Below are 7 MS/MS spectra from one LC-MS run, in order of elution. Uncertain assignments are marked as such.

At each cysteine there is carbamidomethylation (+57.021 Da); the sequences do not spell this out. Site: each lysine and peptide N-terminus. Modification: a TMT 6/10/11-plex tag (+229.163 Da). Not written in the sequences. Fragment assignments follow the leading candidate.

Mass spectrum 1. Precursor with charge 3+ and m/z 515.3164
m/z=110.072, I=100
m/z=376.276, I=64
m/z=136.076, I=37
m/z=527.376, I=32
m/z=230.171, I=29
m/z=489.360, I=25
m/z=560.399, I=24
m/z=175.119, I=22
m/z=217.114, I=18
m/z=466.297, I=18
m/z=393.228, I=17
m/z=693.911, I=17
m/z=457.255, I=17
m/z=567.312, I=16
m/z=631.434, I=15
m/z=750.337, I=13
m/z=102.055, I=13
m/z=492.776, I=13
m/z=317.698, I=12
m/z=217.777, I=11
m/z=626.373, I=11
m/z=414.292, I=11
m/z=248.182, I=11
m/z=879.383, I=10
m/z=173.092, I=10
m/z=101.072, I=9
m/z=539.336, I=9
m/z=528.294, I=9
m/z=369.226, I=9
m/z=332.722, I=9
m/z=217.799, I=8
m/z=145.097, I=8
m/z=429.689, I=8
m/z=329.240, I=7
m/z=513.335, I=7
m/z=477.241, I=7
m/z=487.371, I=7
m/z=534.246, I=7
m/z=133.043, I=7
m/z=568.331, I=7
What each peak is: y1 +K 376.276, y2 +L 489.360, y3 +A 560.399, y4 +A 631.434, b5(2+) 393.228, b6(2+) +Q 457.255, b7(2+) +A 492.776, b8(2+) +A 528.294, imm. Q 101.072, imm. E 102.055, intact tag 230.171
Peptide: RAQAEQAALK (confidence 0.99)
Intensity explained: 34%
Source protein: Plectin (Plec, P30427)
Neutral mass: 1542.927 Da
Residues the ladder does not order: R1-E5

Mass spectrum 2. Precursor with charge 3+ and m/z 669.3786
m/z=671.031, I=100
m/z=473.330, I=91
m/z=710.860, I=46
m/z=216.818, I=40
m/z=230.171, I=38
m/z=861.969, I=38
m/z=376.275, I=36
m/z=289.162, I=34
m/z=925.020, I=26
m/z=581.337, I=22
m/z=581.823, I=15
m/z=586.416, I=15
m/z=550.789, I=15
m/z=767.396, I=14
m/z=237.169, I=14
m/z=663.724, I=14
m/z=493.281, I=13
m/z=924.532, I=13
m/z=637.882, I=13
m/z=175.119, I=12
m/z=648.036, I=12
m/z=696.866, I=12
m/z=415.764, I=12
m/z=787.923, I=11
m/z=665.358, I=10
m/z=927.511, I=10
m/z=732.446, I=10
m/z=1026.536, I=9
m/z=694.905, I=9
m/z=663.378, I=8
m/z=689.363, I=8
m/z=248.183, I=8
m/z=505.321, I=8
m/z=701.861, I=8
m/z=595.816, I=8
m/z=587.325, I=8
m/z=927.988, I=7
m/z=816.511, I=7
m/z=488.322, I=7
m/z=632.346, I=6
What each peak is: y1 +K 376.275, y2 +P 473.330, y2(2+) 237.169, y3 +L 586.416, y5 +TE 816.511, b8(2+) 595.816, b10(2+) +TE 710.860, b11(2+) +L 767.396, b10-H2O(2+) 701.861, precursor-H2O(3+) 663.378, intact tag 230.171
Peptide: RPFLASECTELPK (confidence 0.90)
Intensity explained: 36%
Neutral mass: 2005.114 Da
Residues the ladder does not order: R1-C8, T9-E10

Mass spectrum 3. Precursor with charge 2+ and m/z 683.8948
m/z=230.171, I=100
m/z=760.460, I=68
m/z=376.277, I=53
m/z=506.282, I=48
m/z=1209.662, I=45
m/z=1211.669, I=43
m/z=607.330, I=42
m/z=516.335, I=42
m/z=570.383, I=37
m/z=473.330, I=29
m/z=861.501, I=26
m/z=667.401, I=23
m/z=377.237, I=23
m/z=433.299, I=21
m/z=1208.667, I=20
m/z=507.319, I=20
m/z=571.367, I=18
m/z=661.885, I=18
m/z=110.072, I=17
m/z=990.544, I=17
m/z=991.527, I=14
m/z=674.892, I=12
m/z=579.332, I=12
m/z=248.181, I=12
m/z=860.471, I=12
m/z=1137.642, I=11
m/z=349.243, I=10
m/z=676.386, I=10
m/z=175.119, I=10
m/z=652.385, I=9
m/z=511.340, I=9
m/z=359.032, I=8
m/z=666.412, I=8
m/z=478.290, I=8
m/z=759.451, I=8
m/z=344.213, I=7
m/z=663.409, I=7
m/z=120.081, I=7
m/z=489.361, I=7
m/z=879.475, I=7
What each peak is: y1 +K 376.277, y2 +M 507.319, y4 +GV 663.409, y5 +P 760.460, y6 +T 861.501, y7 +E 990.544, b1 +F 377.237, b2 +E 506.282, b3 +T 607.330, b6 +PGV 860.471, b7 +M 991.527, a1 349.243, a2 478.290, a3 579.332, precursor-H2O(2+) 674.892, imm. F 120.081, intact tag 230.171
Peptide: FETPGVMK (confidence 0.99)
Intensity explained: 53%
Source protein: 2-oxoglutarate dehydrogenase-like, mitochondrial (Ogdhl, D3ZQD3)
Neutral mass: 1365.775 Da
Residues the ladder does not order: G5-V6

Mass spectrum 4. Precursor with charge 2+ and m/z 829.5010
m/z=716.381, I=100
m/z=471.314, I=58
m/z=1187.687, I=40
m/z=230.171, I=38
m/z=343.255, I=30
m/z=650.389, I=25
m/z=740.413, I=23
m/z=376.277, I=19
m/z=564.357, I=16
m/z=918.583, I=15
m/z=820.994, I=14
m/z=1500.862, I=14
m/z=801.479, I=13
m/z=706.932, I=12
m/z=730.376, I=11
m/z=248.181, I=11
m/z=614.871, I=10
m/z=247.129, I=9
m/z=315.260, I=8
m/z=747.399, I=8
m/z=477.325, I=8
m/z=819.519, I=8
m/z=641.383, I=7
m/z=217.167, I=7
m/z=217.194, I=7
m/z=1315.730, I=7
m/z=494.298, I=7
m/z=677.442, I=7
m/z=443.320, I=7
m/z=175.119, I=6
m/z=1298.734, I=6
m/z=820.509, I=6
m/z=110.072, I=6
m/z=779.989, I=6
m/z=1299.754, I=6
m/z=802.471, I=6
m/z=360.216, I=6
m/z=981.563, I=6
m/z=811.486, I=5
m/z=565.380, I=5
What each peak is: y1 +K 376.277, y2 +T 477.325, y3 +S 564.357, y4 +I 677.442, y6 +AA 819.519, y7 +V 918.583, y10 +PGD 1187.687, b1 +L 343.255, b2 +Q 471.314, b5 +PGD 740.413, b8 +VAA 981.563, a1 315.260, a2 443.320, precursor-NH3(2+) 820.994, intact tag 230.171
Peptide: LQPGDVAAISTK (confidence 0.99)
Intensity explained: 49%
Neutral mass: 1656.987 Da
Residues the ladder does not order: P3-D5

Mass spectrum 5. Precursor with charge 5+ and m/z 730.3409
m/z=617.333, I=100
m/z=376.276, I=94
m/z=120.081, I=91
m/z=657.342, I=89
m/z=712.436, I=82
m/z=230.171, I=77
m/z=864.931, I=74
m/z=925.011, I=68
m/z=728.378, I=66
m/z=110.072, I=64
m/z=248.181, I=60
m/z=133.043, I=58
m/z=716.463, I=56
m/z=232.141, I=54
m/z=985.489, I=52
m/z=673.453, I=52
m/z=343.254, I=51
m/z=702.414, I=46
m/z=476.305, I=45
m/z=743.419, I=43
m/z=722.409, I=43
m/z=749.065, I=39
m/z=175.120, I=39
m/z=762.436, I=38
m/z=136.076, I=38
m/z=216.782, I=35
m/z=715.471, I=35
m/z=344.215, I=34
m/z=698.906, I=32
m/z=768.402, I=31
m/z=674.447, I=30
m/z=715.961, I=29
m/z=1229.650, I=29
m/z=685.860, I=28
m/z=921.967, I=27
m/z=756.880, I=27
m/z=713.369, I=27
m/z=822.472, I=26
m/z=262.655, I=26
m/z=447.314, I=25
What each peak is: y1 +R 175.120, y14(2+) 864.931, y15(2+) +N 921.967, b1 +N 344.215, b4 +PTD 657.342, b5 +A 728.378, imm. H 110.072, imm. F 120.081, imm. C(cam) 133.043, imm. Y 136.076, intact tag 230.171
Peptide: NPTDACQLNYDM[Oxidation]HNPFDICAASYRPIYR (confidence 0.60)
Neutral mass: 3646.668 Da

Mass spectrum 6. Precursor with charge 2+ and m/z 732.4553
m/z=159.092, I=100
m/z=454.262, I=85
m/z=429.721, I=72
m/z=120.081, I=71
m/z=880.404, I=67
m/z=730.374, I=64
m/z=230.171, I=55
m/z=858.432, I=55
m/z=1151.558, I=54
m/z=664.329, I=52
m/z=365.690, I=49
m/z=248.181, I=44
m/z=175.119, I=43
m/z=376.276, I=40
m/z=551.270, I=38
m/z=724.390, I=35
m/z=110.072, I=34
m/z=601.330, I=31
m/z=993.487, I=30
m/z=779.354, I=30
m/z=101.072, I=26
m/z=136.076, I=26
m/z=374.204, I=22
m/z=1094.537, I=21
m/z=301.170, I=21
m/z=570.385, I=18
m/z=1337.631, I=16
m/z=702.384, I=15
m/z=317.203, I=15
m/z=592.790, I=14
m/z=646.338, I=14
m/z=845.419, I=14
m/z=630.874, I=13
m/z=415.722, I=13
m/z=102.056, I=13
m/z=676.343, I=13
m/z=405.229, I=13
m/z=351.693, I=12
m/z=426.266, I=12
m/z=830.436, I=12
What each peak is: y1 +K 376.276, imm. F 120.081, intact tag 230.171
Peptide: TNNFIIGVK (confidence 0.60)
Neutral mass: 1462.896 Da
Probable second peptide in the scan: SHFEQWGTLTDCVVMR, 3+, precursor 732.36. Ions: y1 175.119, y3 405.229, b2 454.262, b3 601.330, y5 664.329, b4 730.374, y6 779.354, b5 858.432, y7 880.404, y8 993.487, y9 1094.537, y10 1151.558, y11 1337.631

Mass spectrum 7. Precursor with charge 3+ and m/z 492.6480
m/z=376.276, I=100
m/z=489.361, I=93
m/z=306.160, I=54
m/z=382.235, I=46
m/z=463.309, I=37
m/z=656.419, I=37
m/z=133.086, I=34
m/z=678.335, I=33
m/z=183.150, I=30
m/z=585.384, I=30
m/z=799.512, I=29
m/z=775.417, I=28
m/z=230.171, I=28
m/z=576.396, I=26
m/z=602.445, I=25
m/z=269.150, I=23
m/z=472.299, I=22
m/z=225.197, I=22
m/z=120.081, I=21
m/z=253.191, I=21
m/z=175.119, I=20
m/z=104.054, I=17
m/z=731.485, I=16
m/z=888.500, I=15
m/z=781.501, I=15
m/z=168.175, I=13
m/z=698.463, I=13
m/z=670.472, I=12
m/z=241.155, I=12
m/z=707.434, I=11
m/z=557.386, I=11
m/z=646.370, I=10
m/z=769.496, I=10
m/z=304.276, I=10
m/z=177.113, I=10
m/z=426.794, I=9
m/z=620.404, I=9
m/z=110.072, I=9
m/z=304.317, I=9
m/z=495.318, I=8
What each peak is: y1 +K 376.276, y2 +I 489.361, y3 +M 620.404, y4 +S 707.434, b2 +LE 472.299, b3 +L 585.384, b4 +A 656.419, a3 557.386, imm. M 104.054, intact tag 230.171
Peptide: LELALSMIK (confidence 0.99)
Intensity explained: 37%
Source protein: RCG51764, isoform CRA_e (rCG_51764, A6K3C3)
Neutral mass: 1474.922 Da
Residues the ladder does not order: L1-E2

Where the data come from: Sample source (organism): Rattus norvegicus. The study asks how gonadotropin-releasing hormone (GnRH) stimulation changes protein abundance and protein phosphorylation in the rat adenohypophysis, in relation to FSH synthesis and secretion. Male rats received a GnRH analog (gonadorelin) or served as negative controls, three pooled replicates per group. Samples were TMT-labelled, combined, fractionated by high-pH HPLC and analysed for the proteome and an IMAC-enriched phosphoproteome. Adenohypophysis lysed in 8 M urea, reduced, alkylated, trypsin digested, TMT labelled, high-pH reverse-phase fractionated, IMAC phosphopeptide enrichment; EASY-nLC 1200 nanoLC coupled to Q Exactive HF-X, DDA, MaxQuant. Recorded for this sample: material: adenohypophysis; multiplexed conditions: negative control and GnRH (gonadorelin) treated. Digestion of the proteins employed trypsin. Ions fragmented via HCD.